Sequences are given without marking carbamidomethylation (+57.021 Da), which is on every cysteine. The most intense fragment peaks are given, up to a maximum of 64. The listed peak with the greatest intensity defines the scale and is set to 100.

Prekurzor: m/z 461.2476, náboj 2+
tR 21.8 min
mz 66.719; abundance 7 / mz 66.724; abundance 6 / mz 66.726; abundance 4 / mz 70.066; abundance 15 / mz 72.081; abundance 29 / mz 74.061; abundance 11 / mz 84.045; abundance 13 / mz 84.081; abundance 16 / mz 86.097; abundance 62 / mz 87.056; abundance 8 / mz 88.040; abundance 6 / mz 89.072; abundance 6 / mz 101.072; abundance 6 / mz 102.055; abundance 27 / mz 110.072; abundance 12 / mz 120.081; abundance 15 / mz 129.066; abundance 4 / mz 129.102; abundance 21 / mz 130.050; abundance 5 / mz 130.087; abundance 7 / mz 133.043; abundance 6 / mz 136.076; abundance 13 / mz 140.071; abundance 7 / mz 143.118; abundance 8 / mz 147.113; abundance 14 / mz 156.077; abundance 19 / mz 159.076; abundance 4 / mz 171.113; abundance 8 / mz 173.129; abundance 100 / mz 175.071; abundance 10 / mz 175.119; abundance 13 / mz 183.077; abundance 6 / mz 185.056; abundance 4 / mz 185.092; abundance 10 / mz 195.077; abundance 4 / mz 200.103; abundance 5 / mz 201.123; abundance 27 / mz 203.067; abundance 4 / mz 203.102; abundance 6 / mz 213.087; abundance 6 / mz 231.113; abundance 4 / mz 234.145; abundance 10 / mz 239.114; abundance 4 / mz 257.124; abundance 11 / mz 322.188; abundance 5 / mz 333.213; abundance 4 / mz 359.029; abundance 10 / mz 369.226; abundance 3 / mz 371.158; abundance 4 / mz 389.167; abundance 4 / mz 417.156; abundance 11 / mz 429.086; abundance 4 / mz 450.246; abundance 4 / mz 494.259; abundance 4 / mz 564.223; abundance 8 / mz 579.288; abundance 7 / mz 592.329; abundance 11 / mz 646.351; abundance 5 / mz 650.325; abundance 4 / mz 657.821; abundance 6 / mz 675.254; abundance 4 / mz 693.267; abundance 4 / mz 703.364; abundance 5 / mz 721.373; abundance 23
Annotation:
147.113  y1
234.145  y2
333.213  y3
592.329  y6
721.373  y7
201.123  b2
129.102  y1-H2O
130.087  y1-NH3
703.364  y7-H2O
173.129  a2
143.118  int. AV-CO
171.113  int. AV
389.167  int. ESTA
72.081  V immonium
74.061  T immonium
84.045  E-H2O immonium
84.081  K-NH3 immonium
86.097  L/I immonium
102.055  E immonium
Best match: SLESTAVSK
Certainty: confident
Matched intensity: 56%
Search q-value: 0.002
From protein: Coiled-coil protein (GL50803_00113677, A0A644F1V6)
Protein positions: 181-189
Precursor neutral mass: 920.481 Da
Cleavage: one end was not made by the enzyme
Residues whose order the peaks leave open: S1-L2, S4-A6

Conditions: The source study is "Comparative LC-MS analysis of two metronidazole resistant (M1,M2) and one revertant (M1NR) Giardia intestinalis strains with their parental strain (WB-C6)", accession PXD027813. The biological source of the sample is Giardia lamblia ATCC 50803. Sample conditions: material: trophozoite cells; medium: TYI-S-33; strain: WB-C6; genotype: parental, metronidazole sensitive. Digested with trypsin. Mass spectrometer: Q Exactive Plus. Fragmentation method: HCD.